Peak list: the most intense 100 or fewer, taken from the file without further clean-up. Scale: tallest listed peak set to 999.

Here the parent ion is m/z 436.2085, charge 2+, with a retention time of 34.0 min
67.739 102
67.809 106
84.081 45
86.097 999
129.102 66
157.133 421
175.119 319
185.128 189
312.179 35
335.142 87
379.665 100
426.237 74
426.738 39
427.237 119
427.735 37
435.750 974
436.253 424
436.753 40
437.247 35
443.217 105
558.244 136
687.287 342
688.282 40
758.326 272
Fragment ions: [(175.119, "y1"), (312.179, "y2"), (443.217, "y3"), (558.244, "y4"), (687.287, "y5"), (758.326, "y6"), (379.665, "y6++"), (185.128, "b2"), (335.142, "y5-H2O++"), (157.133, "a2"), (86.097, "Imm-L/I")]
Candidates, best first:
  LAEDMHR 99%
Mods: none
Monoisotopic mass: 870.4018 Da
Error: +0.8 ppm
Share of listed intensity explained: 59%
Cleavages seen: 6 of 6
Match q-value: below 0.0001
From protein: Methyl-accepting chemotaxis protein McpS (mcpS, Q88E10)
Location: 448-454
Precursor neutral mass: 870.402 Da
Residues the ladder does not order: none

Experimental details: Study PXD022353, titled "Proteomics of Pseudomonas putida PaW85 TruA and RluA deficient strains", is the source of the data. Sample organism: Pseudomonas putida KT2440. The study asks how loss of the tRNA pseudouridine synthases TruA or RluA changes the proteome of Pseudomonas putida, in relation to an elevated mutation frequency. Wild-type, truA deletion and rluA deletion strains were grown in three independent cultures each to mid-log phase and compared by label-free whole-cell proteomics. Sample conditions: strain: PaW85 (KT2440 isogenic); material: whole cells; genotype: wild type; medium: M9 glucose + casamino acids; time: mid-log phase. The peptides result from digestion with trypsin. The spectra were recorded on LTQ Orbitrap XL.